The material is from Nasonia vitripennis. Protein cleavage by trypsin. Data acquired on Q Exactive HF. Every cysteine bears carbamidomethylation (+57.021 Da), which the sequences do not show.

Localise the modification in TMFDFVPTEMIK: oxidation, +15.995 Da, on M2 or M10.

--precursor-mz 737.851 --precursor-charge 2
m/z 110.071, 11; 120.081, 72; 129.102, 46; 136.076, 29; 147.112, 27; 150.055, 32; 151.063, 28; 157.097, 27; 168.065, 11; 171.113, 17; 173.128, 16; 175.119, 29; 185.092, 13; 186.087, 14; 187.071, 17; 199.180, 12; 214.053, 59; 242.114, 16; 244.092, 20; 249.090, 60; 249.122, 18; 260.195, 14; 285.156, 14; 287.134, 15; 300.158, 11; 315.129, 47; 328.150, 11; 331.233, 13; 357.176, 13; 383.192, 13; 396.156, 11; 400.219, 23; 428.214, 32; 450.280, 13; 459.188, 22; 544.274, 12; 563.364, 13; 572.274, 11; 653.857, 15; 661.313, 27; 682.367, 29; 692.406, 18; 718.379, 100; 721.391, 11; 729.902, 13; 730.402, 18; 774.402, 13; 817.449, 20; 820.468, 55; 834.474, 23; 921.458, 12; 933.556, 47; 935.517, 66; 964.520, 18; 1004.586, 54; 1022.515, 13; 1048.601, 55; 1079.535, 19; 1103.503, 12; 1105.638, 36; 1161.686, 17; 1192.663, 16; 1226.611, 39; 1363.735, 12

The position is M2, as in TM[Oxidation]FDFVPTEMIK. The site that agrees with b2 at 249.090, y6 at 718.379 and y10 at 1226.611 is M2 and not M10.

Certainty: 99%
Fragment annotation:
147.112 → y1
260.195 → y2
718.379 → y6
817.449 → y7
964.520 → y8
1079.535 → y9
1226.611 → y10
249.090 → b2
396.156 → b3
129.102 → y1-H2O
400.219 → y7-H2O++
185.092 → b2-CH4SO
328.150 → internal PTE
459.188 → internal PTEM
572.274 → internal PTEMI
120.081 → immonium F
Further peaks fit a co-eluting peptide: AGGEIITFDQLALK, charge 2, m/z 738.41; its peaks: b3 186.087, b4 315.129, y3 331.233, b5 428.214, y7 834.474, y8 935.517, y9 1048.601, y10 1161.686